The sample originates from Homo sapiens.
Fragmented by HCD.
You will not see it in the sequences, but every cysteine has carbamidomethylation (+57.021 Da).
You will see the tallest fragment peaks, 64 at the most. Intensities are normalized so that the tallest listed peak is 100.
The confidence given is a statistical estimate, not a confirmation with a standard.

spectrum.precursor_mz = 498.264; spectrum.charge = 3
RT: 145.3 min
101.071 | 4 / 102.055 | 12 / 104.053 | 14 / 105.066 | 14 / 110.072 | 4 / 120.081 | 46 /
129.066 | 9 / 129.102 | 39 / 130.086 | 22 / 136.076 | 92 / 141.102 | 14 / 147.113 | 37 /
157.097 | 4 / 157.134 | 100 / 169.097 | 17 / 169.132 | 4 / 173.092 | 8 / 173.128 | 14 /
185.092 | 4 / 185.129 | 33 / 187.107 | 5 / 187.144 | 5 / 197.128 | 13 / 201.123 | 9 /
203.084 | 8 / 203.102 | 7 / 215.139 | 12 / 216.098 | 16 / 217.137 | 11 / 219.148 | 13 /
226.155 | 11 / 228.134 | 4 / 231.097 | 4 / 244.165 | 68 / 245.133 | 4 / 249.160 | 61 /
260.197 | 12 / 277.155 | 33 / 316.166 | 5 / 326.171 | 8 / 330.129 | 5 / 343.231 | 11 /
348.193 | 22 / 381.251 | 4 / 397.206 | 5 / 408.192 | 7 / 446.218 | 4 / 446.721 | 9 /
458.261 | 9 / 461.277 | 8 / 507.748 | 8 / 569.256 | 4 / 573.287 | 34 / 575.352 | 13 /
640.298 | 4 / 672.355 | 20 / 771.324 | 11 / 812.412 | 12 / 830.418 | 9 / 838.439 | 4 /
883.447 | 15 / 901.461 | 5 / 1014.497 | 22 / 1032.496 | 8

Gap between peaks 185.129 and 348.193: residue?
Measured gap 163.064 versus residue mass 163.063: a match to tyrosine (Y).

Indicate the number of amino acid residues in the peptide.
Its length is 14 residues.

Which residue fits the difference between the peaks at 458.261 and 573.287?
gap=115.026; residue=aspartate (D); residue mass=115.027

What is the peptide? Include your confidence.
ALYIMAGTVDDVPK (firm, 99%)

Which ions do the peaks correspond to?
y1 (147.113) | y2 (244.165) | y3 (343.231) | y4 (458.261) | y5 (573.287) | y6 (672.355) | y8 (830.418) | y9 (901.461) | y10 (1032.496) | b2 (185.129) | b3 (348.193) | b4 (461.277) | y1-H2O (129.102) | y1-NH3 (130.086) | y2-H2O (226.155) | y8-H2O (812.412) | y9-H2O (883.447) | y10-H2O (1014.497) | y10-H2O^2 (507.748) | a2 (157.134) | int(AG-CO) (101.071) | int(AG) (129.066) | int(VP-CO) (169.132) | int(TV-CO) (173.128) | int(VP) (197.128) | int(TV) (201.123) | int(MA) (203.084) | int(IM-CO) (217.137) | int(IM) (245.133) | int(LY-CO) (249.160) | int(LY) (277.155) | int(IMA) (316.166) | int(VDD) (330.129) | int(YIM) (408.192) | immonium M (104.053) | immonium Y (136.076)

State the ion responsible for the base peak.
At m/z 157.134: a2, corresponding to the first 2 residues (AL), charge 1+, minus CO.

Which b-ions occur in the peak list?
b2, b3 and b4.

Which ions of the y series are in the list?
y1, y2, y3, y4, y5, y6, y8, y9 and y10.